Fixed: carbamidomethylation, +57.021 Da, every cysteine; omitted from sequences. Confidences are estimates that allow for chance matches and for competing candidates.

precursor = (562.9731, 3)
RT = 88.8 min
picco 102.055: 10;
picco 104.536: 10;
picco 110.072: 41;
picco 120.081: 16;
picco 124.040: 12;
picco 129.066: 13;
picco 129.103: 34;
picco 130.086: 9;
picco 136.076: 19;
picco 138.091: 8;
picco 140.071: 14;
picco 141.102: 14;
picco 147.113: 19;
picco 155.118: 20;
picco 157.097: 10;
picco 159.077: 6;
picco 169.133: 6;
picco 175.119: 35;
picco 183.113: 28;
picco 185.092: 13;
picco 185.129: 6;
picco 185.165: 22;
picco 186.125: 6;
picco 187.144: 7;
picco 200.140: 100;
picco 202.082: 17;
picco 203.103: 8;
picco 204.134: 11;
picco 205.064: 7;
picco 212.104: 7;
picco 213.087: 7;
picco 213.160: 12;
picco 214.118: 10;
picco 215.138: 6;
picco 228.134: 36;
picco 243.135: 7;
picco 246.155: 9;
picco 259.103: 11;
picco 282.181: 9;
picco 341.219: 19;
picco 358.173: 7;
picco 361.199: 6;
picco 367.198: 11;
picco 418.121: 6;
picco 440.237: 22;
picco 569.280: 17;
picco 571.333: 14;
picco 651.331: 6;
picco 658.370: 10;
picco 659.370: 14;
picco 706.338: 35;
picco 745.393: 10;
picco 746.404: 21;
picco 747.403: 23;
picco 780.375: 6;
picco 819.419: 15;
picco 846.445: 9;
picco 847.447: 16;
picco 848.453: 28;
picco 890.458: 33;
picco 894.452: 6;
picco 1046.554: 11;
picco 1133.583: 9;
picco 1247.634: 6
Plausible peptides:
* NLLVNSGVALHEGHAR (confident, 99%)
Modifications: none
Calculated mass: 1685.8962 Da
Precursor error: +0.8 ppm
Backbone bonds with an ion: 12 of 15
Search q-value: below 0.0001
Species: Bordetella bronchiseptica
Order not fixed by the main ion series: N1-L2, G7-V8, G13-H14
Marked peaks:
- 102.06: immonium E
- 110.07: immonium H
- 175.12: y1
- 200.14: a2
- 228.13: b2
- 246.16: y2
- 259.10: int NSG
- 341.22: b3
- 358.17: int VNSG
- 440.24: y4
- 569.28: y5
- 706.34: y6
- 819.42: y7
- 890.46: y8
- 1046.55: y10
- 1133.58: y11
- 1247.63: y12

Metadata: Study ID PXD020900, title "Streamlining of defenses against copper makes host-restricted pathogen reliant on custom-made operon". The material is from Bordetella bronchiseptica. Recorded for this sample: material: cells; medium: Stainer-Scholte medium. The proteins were cleaved with trypsin. MS used: Q Exactive.